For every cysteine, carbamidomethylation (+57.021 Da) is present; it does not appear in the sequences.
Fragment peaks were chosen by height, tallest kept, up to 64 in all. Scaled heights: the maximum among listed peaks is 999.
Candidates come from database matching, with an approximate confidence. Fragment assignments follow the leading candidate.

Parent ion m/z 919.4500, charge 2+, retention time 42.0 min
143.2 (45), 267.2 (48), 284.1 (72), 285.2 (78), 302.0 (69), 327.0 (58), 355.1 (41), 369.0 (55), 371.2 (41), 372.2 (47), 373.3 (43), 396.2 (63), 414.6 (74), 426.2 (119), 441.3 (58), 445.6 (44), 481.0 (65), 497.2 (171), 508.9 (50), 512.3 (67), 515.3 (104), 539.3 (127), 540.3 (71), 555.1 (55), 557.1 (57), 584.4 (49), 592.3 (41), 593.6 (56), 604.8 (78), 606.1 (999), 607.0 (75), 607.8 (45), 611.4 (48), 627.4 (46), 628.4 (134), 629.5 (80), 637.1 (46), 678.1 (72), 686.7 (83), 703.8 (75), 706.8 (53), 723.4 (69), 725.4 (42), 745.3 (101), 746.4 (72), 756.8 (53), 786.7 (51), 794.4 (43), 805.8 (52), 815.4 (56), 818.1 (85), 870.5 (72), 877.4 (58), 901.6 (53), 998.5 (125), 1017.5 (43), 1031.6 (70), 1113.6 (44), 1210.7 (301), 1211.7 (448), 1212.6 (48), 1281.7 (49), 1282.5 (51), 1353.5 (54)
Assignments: 745.3 is y7, 508.9 is y10²⁺, 1113.6 is y11, 1210.7 is y12, 606.1 is y12²⁺, 1281.7 is y13, 143.2 is b2, 628.4 is b7, 725.4 is b8, 998.5 is y10-H2O, 539.3 is b6-H2O
Top candidate: AAITEAAPPAEAPSEDAAR [good, 90%]
Modifications: none; Formula: C77H124N22O30; Error: +0.0 ppm; Cleavages seen: 6 of 18; Observed mass: 1836.885 Da; Order not shown by the fragments: I3-A6, A10-A12, P13-R19

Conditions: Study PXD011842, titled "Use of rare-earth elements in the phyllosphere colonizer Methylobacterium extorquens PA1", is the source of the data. Sample from Methylorubrum extorquens PA1. Experimental condition: strain: PA1; material: bacterial cells; setting: in planta (Arabidopsis thaliana phyllosphere). Cleaved with trypsin. For these measurements the instrument was Orbitrap Fusion and fragmentation was done by HCD. Expect fragment mass errors of up to 0.5 m/z.